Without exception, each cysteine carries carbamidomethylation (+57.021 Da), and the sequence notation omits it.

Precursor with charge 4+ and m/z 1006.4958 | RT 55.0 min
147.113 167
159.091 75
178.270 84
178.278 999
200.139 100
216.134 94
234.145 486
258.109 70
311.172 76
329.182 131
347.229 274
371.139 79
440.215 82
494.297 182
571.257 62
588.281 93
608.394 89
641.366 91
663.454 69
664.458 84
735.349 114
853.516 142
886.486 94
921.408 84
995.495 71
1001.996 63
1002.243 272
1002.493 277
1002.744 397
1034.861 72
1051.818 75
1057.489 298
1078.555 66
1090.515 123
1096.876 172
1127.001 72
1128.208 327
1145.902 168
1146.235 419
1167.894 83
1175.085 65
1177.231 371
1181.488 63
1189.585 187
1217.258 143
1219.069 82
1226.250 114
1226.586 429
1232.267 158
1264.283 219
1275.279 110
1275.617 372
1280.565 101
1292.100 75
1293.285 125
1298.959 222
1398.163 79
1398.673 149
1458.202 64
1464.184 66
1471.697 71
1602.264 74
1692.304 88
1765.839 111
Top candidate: KAEQMFGEMEVWNAISERDRLEIYEDVLFFLSK
P(correct): 99%
Modified residues: none; Error: -1.3 ppm; Bond coverage: 17 of 32; Order not fixed by the main ion series: G7-E8, M9-E10, W12-D19, R20-D26
Peak assignments:
y1: 147.113
W immonium: 159.091
b2: 200.139
y2-H2O: 216.134
y2: 234.145
int EQ: 258.109
b3-H2O: 311.172
b3: 329.182
y3: 347.229
b4-NH3: 440.215
y4: 494.297
b5-NH3: 571.257
b5: 588.281
y5: 641.366
b6: 735.349
y7: 853.516
y14^2+: 886.486
b8: 921.408
precursor-H2O^4+: 1001.996
precursor-NH3^4+: 1002.243
precursor-NH3^4+ isotope: 1002.493
precursor-NH3^4+ 2nd isotope: 1002.744
y25^3+: 1034.861
b26^3+: 1057.489
b27^3+: 1090.515
y27^3+: 1096.876
b28^3+: 1128.208
y28^3+: 1145.902
y28^3+ isotope: 1146.235
b29^3+: 1177.231
b10: 1181.488
y29^3+: 1189.585
b30^3+: 1226.250
b30^3+ isotope: 1226.586
y30^3+: 1232.267
y31^3+: 1275.279
y31^3+ isotope: 1275.617
b11: 1280.565
y32^3+: 1298.959

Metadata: Species in the dataset: Homo sapiens and Mus musculus. Recorded for this sample: genotype: JMJD5 catalytically dead mutant. The protease here was trypsin. The mass spectrometer used was Orbitrap Fusion Lumos, with HCD as the fragmentation method.